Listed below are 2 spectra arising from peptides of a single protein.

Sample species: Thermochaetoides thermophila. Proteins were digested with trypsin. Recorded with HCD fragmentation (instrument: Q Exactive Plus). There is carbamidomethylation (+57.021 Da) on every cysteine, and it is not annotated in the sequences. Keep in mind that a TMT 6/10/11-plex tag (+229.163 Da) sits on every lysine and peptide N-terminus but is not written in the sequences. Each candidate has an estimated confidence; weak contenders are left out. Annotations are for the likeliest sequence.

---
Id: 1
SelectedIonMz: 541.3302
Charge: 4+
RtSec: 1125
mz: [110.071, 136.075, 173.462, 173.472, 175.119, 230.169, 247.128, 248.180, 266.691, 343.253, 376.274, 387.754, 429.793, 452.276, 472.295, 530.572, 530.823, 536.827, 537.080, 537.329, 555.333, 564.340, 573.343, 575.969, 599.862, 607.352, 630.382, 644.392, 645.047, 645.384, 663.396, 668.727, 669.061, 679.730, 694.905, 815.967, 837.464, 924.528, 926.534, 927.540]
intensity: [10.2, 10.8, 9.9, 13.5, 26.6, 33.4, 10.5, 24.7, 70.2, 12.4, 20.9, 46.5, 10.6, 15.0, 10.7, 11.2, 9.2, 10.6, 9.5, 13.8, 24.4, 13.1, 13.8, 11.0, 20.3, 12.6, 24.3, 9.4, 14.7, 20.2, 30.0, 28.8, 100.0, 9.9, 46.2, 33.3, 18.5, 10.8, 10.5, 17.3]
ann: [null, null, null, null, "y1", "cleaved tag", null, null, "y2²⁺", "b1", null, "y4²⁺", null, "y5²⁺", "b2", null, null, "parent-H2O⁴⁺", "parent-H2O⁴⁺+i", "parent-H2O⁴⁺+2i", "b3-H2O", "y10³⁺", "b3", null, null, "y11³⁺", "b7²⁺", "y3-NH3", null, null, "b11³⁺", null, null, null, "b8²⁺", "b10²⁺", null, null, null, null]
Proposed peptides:
1. LETLSKEEIEKR | 0.99

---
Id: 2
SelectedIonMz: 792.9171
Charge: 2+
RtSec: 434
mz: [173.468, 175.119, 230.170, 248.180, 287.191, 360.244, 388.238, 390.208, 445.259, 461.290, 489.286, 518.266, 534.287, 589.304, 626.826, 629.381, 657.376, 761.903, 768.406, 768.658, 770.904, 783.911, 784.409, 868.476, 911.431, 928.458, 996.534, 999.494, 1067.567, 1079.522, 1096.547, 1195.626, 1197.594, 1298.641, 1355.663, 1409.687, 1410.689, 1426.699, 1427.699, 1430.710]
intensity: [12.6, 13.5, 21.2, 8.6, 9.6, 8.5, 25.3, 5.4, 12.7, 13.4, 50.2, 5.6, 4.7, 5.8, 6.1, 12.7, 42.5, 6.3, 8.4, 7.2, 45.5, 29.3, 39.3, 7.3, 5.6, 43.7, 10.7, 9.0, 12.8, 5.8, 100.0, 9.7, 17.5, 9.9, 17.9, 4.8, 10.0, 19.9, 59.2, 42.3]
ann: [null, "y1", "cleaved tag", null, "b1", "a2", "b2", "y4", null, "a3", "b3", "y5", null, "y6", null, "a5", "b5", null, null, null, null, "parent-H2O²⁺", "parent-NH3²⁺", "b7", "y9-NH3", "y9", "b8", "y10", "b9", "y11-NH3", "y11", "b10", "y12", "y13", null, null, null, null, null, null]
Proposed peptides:
1. GTTPAPNQAQGASR | 0.99

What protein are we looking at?
Putative chromatin structure-remodeling complex protein (CTHT_0030980, G0S475, Chaetomium thermophilum).

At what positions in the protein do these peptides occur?
GTTPAPNQAQGASR (251-264), LETLSKEEIEKR (434-445).

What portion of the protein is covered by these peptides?
26 of 599 residues; coverage 4%.